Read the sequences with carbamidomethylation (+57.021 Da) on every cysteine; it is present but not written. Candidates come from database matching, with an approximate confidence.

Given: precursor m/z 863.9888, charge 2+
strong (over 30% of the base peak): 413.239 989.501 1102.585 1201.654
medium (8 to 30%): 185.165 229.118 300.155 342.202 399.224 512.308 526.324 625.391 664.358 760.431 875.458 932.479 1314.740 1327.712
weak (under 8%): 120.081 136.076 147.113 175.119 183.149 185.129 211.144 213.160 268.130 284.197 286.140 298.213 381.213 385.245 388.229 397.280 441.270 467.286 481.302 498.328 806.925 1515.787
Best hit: IDLALVLGGDGTTLAAAR
Confidence in the match: very high
Modifications: none; Elemental formula: C75H131N21O25; Calculated monoisotopic mass: 1725.9625 Da; Precursor mass error: +0.3 ppm; Matched intensity: 79%; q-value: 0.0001; Protein match: NAD kinase 1 (nadK1, P73955); Organism: Synechocystis sp.; Neutral mass: 1725.963 Da; Order not shown by the fragments: I1-D2, G11-L14
Fragment matches: 175.119 [y1], 185.129 [int(LA)], 185.165 [int(LV-CO)], 213.160 [int(LV)], 229.118 [b2], 284.197 [int(ALV)], 298.213 [int(LAL)], 300.155 [int(DLA)], 342.202 [b3], 385.245 [a4], 388.229 [y4], 397.280 [int(LALV)], 413.239 [b4], 498.328 [a5], 526.324 [b5], 625.391 [b6], 760.431 [y8], 875.458 [y9], 932.479 [y10], 989.501 [y11], 1102.585 [y12], 1201.654 [y13], 1314.740 [y14]

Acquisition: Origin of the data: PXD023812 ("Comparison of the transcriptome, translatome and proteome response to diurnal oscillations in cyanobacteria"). Taxon: Synechocystis sp. PCC 6803 substr. GT-I. The digest was prepared with trypsin. These are HCD spectra acquired on Q Exactive HF.